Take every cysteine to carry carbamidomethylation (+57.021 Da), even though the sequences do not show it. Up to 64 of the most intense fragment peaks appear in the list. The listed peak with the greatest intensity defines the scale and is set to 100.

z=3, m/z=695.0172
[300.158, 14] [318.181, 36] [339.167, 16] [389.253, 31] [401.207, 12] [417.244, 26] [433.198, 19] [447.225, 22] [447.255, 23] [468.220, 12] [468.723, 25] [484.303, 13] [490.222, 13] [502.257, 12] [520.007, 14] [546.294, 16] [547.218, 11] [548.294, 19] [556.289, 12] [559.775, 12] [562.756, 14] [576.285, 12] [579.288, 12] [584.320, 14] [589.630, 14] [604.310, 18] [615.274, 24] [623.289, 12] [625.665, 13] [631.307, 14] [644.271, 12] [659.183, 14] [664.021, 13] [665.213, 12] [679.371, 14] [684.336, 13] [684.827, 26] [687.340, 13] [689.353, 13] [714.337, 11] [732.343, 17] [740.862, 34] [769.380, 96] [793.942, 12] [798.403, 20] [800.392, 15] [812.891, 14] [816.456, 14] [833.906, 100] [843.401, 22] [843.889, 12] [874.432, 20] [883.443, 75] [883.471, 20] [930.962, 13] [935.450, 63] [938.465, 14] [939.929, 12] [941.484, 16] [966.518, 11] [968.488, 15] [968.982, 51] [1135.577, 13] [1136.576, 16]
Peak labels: y4 447.255, y5 +T 548.294, y7 +SY 798.403, y8 +H 935.450, y10 +TV 1135.577, y12(2+) +MT 684.336, y13(2+) +L 740.862, y14(2+) +G 769.380, y15(2+) +E 833.906, y16(2+) +V 883.443, y18(2+) +GI 968.488, b3 +FGI 318.181, b4 +V 417.244, b5 +E 546.294, b18(2+) 968.982, y10-NH3(2+) 559.775, y16-H2O(2+) 874.432, y17-H2O(2+) 930.962, a4 389.253, p-NH3(3+) 689.353, internal LMTT 447.225, y10 13C 1136.576
Sequence: FGIVEGLMTTVHSYTATQK
Confidence in the match: 99%
Formula: C93H147N23O29S; Precursor mass error: -7.6 ppm; Intensity explained: 54%; Backbone bonds with an ion: 12 of 18; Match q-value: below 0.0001; Order not shown by the fragments: G2-I3, M8-T9, T10-V11, S13-Y14, A16-Q18

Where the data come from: Conditions of this sample: organism: Macaca fascicularis; material: sperm. Peptides were generated by digestion with trypsin. Spectrometer: timsTOF Pro.